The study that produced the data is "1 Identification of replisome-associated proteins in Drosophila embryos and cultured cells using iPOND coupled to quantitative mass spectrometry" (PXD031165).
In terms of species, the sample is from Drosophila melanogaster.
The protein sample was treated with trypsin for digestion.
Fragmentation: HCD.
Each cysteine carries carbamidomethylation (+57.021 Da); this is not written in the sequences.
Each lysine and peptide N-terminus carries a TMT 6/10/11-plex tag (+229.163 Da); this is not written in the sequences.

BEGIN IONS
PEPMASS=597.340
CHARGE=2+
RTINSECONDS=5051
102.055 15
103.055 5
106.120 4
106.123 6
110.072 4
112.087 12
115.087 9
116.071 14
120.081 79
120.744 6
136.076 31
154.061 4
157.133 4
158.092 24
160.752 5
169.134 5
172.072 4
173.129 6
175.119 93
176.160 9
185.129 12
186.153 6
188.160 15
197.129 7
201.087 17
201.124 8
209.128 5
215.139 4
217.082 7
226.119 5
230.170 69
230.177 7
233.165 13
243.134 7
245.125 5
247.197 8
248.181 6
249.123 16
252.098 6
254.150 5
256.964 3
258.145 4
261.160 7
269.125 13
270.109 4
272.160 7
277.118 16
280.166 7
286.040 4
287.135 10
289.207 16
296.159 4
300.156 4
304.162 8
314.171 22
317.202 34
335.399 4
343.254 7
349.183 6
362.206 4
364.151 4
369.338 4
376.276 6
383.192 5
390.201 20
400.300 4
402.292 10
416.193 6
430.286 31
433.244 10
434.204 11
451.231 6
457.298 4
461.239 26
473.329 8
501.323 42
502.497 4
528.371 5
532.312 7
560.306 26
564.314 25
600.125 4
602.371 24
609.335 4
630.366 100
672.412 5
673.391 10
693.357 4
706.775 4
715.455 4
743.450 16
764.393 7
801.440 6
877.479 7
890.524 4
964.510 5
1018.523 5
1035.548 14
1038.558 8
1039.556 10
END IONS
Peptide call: SLAEIFER [0.99]
Chemical formula: C51[13C]4H89N12[15N]O16 | Calculated mass: 1192.6655 Da | Cleavages seen: 7 of 7 | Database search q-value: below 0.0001 | Protein's organism: Drosophila melanogaster
Annotation: 175.119 -> y1 | 304.162 -> y2 | 451.231 -> y3 | 564.314 -> y4 | 693.357 -> y5 | 764.393 -> y6 | 877.479 -> y7 | 317.202 -> b1 | 430.286 -> b2 | 501.323 -> b3 | 630.366 -> b4 | 743.450 -> b5 | 890.524 -> b6 | 158.092 -> y1-17 | 287.135 -> y2-17 | 434.204 -> y3-17 | 289.207 -> a1 | 402.292 -> a2 | 473.329 -> a3 | 602.371 -> a4 | 715.455 -> a5 | 157.133 -> LA-28 internal | 185.129 -> LA internal | 201.087 -> AE internal | 215.139 -> EI-28 internal | 233.165 -> IF-28 internal | 243.134 -> EI internal | 249.123 -> FE-28 internal | 261.160 -> IF internal | 277.118 -> FE internal | 296.159 -> LAE-18 internal | 314.171 -> LAE internal | 390.201 -> EIF internal | 461.239 -> AEIF internal | 102.055 -> immonium E | 112.087 -> immonium R-17 | 120.081 -> immonium F | 230.170 -> cleaved tag